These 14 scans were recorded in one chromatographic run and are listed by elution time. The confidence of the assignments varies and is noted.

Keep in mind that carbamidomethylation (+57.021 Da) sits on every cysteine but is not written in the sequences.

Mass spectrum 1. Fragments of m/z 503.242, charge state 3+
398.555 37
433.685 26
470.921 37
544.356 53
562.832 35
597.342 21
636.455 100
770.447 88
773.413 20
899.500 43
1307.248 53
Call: SES[Phospho]PKEPEQLRK [probable, 85%]; another sequence or form [unlikely, 15%]
Peaks accounted for: 544.356 -> y4, 562.832 -> y9^2+, 597.342 -> y10-98^2+, 770.447 -> y6, 899.500 -> y7

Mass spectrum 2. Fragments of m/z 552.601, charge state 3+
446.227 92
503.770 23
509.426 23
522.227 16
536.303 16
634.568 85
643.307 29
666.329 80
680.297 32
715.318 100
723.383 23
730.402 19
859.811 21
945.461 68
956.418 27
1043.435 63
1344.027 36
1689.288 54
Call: ILATDVSSKNT[Phospho]PDSK [probable, 85%]; ILATDVSS[Phospho]KNTPDSK [unlikely, 5%]
Same sequence; the site is what is uncertain.
Peaks accounted for (first sequence): 446.227 -> y4, 522.227 -> y9^2+, 643.307 -> y6-98, 666.329 -> y13-98^2+, 715.318 -> y13^2+, 945.461 -> y9-98, 956.418 -> y8

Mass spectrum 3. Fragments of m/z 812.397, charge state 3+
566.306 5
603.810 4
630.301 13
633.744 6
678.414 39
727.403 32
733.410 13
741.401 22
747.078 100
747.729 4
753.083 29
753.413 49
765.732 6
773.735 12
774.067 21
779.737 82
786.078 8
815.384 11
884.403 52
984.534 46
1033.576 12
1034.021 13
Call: RVGMADANS[Phospho]PPKPLSKPRT[Phospho]PR [possible, 45%]; RVGMADANS[Phospho]PPKPLS[Phospho]KPRTPR [unlikely, 15%]; another sequence or form [possible, 40%]
Same sequence; the site is what is uncertain.
Peaks accounted for (first sequence): 566.306 -> y9^2+, 603.810 -> b12-98^2+, 630.301 -> b6, 678.414 -> y12-98^2+, 727.403 -> y12^2+, 779.737 -> precursor-98^3+, 815.384 -> b8, 884.403 -> b9-98

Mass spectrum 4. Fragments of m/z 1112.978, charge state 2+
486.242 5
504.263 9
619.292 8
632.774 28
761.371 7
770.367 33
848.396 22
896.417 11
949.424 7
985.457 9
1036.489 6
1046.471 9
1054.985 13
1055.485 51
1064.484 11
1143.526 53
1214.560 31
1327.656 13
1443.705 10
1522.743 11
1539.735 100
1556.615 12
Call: VMS[Phospho]SSNPDLAGTHSAADEEVK [unlikely, 35%]; VMSS[Phospho]SNPDLAGTHSAADEEVK [unlikely, 35%]; VMSSS[Phospho]NPDLAGTHSAADEEVK [unlikely, 20%]
Same sequence; the site is what is uncertain.
Peaks accounted for (first sequence): 504.263 -> y4, 619.292 -> y5, 761.371 -> y7, 770.367 -> y15^2+, 848.396 -> y8, 985.457 -> y9, 1143.526 -> y11, 1214.560 -> y12, 1327.656 -> y13, 1539.735 -> y15

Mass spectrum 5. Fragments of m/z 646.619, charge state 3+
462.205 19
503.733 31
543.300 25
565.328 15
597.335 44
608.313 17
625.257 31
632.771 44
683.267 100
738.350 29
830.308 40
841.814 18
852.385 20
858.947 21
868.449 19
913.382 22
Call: AAHTEDINACTLTTS[Phospho]PR [possible, 50%]; AAHTEDINACTLT[Phospho]TSPR [unlikely, 15%]; AAHTEDINACTLTT[Phospho]SPR [unlikely, 15%]; AAHTEDINACT[Phospho]LTTSPR [unlikely, 5%]
Same sequence; the site is what is uncertain.
Peaks accounted for (first sequence): 462.205 -> b9^2+, 608.313 -> y11-98^2+, 625.257 -> b6, 738.350 -> b7, 852.385 -> b8

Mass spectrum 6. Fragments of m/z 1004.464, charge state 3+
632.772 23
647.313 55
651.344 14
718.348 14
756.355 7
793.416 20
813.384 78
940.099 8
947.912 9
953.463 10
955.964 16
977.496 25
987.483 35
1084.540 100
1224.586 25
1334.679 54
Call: AAKPGPAEAPSPTASPSGDAS[Phospho]PPATAPYDPR [possible, 50%]; AAKPGPAEAPSPTAS[Phospho]PSGDASPPATAPYDPR [unlikely, 5%]; another sequence or form [possible, 45%]
Same sequence; the site is what is uncertain.
Peaks accounted for (first sequence): 647.313 -> y5, 718.348 -> y6, 793.416 -> b9, 977.496 -> b11, 987.483 -> y9, 1084.540 -> y10, 1224.586 -> y12-98

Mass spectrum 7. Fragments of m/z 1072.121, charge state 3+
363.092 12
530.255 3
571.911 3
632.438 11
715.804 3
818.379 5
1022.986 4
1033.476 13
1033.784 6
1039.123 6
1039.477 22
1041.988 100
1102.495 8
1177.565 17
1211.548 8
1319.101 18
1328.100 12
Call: CSDVSELSSS[Phospho]PPGPYHQEPYVCKPEER [possible, 40%]; CSDVSELS[Phospho]SSPPGPYHQEPYVCKPEER [unlikely, 5%]; CSDVS[Phospho]ELSSSPPGPYHQEPYVCKPEER [unlikely, 5%]; CSDVSELSS[Phospho]SPPGPYHQEPYVCKPEER [unlikely, 5%]; another sequence or form [possible, 45%]
Same sequence; the site is what is uncertain.
Peaks accounted for (first sequence): 363.092 -> b3, 530.255 -> y4, 818.379 -> y6, 1033.476 -> y17-17^2+, 1041.988 -> y17^2+, 1177.565 -> y9, 1328.100 -> y23-98^2+

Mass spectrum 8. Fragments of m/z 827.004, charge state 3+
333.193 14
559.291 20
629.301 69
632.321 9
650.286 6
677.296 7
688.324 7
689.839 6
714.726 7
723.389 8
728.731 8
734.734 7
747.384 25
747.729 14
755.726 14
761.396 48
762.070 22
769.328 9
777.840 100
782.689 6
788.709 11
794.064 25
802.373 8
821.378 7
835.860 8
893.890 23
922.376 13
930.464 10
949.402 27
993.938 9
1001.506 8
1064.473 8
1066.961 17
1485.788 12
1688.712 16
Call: TM[Oxidation]FAQVES[Phospho]DDEEAKNEPEWK [probable, 90%]
Peaks accounted for: 333.193 -> y2, 559.291 -> y4, 677.296 -> b6-17, 688.324 -> y5, 802.373 -> y6, 893.890 -> y15-98^2+, 930.464 -> y7, 1001.506 -> y8, 1066.961 -> y18-98^2+

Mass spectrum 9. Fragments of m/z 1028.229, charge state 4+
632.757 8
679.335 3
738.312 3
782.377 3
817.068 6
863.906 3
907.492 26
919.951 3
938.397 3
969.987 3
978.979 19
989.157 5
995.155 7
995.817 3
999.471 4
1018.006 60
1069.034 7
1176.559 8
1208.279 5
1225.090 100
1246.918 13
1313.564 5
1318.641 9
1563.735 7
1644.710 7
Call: EDKPEGQS[Phospho]PVKAEWPSETPVLCQQCGGKPGVTFTSAK [possible, 60%]; another sequence or form [possible, 40%]
Peaks accounted for: 738.312 -> b13^2+, 782.377 -> b14-98^2+, 817.068 -> y23^3+, 907.492 -> y9, 919.951 -> y17^2+, 1018.006 -> y19^2+, 1176.559 -> y22^2+, 1225.090 -> y23^2+, 1563.735 -> b14-98, 1644.710 -> b14-17

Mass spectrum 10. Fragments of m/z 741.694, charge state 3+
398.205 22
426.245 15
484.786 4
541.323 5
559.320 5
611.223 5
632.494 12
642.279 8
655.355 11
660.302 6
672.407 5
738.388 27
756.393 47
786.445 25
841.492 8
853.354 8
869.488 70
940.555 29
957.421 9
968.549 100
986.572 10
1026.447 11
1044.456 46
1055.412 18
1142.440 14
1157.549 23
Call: RQQLETLVLSSDLEDGS[Phospho]PR [confident, 98%]
Peaks accounted for: 426.245 -> b7-18^2+, 484.786 -> b8^2+, 541.323 -> b9^2+, 611.223 -> y5, 642.279 -> y6-98, 655.355 -> b5, 738.388 -> b6-18, 756.393 -> b6, 841.492 -> a7, 853.354 -> y7, 869.488 -> b7, 957.421 -> y9-98, 968.549 -> b8, 1044.456 -> y10-98, 1055.412 -> y9, 1142.440 -> y10, 1157.549 -> y11-98

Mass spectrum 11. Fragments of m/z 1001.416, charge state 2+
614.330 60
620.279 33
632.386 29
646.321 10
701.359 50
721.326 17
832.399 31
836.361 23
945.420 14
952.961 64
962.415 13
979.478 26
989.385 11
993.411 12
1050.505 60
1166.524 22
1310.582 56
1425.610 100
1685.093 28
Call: APSLEDGS[Phospho]DAFMSPQDVR [likely, 65%]; APS[Phospho]LEDGSDAFMSPQDVR [unlikely, 25%]
Same sequence; the site is what is uncertain.
Peaks accounted for (first sequence): 614.330 -> y5, 701.359 -> y6, 832.399 -> y7, 979.478 -> y8, 1050.505 -> y9

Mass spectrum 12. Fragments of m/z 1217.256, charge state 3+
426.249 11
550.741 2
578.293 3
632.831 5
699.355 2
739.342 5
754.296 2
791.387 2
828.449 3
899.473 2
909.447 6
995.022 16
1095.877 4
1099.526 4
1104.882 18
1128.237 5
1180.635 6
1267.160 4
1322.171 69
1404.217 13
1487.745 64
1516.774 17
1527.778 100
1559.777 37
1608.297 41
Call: VAS[Phospho]PPSGPAYPDDVLDYGLKPYSPLASLSGEPPGR [probable, 90%]
Peaks accounted for: 426.249 -> y4, 578.293 -> b7-98, 699.355 -> y7, 828.449 -> y16^2+, 899.473 -> y9, 909.447 -> b10-98, 995.022 -> y19^2+, 1104.882 -> y32^3+, 1180.635 -> y12, 1322.171 -> y25^2+, 1487.745 -> y28^2+, 1527.778 -> y15, 1559.777 -> y30^2+, 1608.297 -> y31^2+

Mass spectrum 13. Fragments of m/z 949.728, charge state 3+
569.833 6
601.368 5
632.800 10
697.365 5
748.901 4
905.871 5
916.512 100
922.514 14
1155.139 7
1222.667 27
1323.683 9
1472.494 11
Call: M[Oxidation]FGDLFEEEY[Phospho]S[Phospho]TVSNNQYGKGKK [unlikely, 15%]; M[Oxidation]FGDLFEEEYS[Phospho]T[Phospho]VSNNQYGKGKK [unlikely, 15%]; M[Oxidation]FGDLFEEEY[Phospho]ST[Phospho]VSNNQYGKGKK [unlikely, 10%]; M[Oxidation]FGDLFEEEYS[Phospho]TVS[Phospho]NNQYGKGKK [unlikely, 5%]; another sequence or form [possible, 55%]
Same sequence; the site is what is uncertain.
Peaks accounted for (first sequence): 922.514 -> y8, 1222.667 -> y11, 1323.683 -> y12

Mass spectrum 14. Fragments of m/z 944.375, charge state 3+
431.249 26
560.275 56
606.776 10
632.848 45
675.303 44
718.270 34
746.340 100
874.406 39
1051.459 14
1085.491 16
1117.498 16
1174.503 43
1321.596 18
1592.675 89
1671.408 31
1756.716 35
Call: [Acetyl]-SGFDDPGIFYSDS[Phospho]FGGDAQADEGQAR [possible, 45%]; [Acetyl]-SGFDDPGIFYS[Phospho]DSFGGDAQADEGQAR [unlikely, 30%]; [Acetyl]-SGFDDPGIFY[Phospho]SDSFGGDAQADEGQAR [unlikely, 10%]; another sequence or form [unlikely, 15%]
Same sequence; the site is what is uncertain.
Peaks accounted for (first sequence): 560.275 -> y5, 675.303 -> y6, 718.270 -> b7, 746.340 -> y7, 874.406 -> y8, 1085.491 -> y21-98^2+, 1117.498 -> y11, 1174.503 -> y12, 1321.596 -> y13, 1592.675 -> y16-98

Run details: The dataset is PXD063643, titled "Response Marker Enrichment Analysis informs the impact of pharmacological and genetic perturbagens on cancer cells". Species sampled: Homo sapiens. Sample details: strain: HL-60; material: acute myeloid leukaemia cell line cells; health: acute myeloid leukaemia; extract: phosphopeptide enrichment (TiO2). Peptides were generated by digestion with trypsin. The data come from Q Exactive.